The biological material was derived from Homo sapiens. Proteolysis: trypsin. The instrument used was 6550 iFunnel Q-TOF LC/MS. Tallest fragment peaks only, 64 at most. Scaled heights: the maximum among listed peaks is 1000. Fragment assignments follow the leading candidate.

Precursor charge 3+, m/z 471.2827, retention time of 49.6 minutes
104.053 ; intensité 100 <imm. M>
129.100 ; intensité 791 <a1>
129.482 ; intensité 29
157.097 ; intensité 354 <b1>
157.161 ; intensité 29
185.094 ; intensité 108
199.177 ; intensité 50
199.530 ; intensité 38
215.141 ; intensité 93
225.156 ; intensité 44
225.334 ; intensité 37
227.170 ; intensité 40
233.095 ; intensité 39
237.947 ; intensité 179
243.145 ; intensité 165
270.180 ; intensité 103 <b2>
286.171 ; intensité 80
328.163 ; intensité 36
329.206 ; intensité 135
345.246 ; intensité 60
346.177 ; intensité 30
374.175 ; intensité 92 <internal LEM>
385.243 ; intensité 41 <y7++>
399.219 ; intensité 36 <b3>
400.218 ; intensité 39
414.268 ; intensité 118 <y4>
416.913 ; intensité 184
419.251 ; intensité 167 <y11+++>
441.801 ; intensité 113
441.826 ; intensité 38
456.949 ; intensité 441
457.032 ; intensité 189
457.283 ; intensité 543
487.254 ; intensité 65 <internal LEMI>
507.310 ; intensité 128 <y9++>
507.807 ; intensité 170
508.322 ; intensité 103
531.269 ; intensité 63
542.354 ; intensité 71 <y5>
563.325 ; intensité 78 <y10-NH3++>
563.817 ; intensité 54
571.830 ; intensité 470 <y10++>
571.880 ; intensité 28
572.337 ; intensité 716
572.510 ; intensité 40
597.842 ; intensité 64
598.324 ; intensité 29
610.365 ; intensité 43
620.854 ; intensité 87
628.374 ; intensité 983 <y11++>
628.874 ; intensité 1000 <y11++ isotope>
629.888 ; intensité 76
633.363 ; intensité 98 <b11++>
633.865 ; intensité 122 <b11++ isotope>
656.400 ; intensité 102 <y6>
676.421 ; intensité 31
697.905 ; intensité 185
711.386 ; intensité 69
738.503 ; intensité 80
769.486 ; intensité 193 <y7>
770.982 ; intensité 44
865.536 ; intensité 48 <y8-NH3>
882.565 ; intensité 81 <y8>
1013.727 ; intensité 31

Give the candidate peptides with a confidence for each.
(carb)-LLEMILNKPGLK
Confidence in the match: 85%
Other contenders: another sequence or form - 15%